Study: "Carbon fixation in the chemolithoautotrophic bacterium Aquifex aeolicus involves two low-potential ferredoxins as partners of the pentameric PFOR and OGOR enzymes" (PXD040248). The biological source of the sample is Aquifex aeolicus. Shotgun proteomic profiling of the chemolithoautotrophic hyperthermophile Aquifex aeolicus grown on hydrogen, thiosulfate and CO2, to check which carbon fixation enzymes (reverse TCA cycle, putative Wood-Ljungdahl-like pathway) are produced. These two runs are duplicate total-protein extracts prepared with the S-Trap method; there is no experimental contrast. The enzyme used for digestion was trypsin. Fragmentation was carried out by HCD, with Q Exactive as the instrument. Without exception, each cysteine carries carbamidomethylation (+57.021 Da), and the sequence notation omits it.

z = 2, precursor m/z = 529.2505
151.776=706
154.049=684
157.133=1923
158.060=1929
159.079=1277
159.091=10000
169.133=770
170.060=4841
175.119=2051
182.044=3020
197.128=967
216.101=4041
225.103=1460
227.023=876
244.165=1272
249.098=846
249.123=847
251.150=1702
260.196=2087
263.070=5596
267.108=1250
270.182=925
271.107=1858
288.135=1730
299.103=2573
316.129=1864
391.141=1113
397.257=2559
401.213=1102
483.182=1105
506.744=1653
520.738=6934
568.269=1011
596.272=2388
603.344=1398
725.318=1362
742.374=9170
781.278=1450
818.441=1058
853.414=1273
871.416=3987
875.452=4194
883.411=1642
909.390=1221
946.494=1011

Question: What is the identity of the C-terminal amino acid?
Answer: Lysine, i.e. K.

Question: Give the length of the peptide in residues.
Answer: Its length is 8 residues.

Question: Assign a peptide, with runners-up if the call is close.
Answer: WESEEHLK
Confidence: 95%

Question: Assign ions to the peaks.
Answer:
* 159.091 = immonium W
* 742.374 = y6
* 520.738 = precursor-NH3^2+
* 871.416 = y7
* 397.257 = y3
* 260.196 = y2
* 316.129 = b2
* 288.135 = a2
* 853.414 = y7-H2O
* 483.182 = int(SEEH)

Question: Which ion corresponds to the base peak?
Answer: The signal at m/z 159.091 corresponds to immonium W, namely the immonium ion of tryptophan.

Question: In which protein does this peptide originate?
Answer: Ribonucleoside-diphosphate reductase subunit alpha (nrdA, O66503), residues 590 to 597.

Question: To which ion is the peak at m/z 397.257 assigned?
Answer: The peak at m/z 397.257 is y3: the last 3 residues (HLK), charge 1+.

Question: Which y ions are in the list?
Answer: y2, y3, y6 and y7.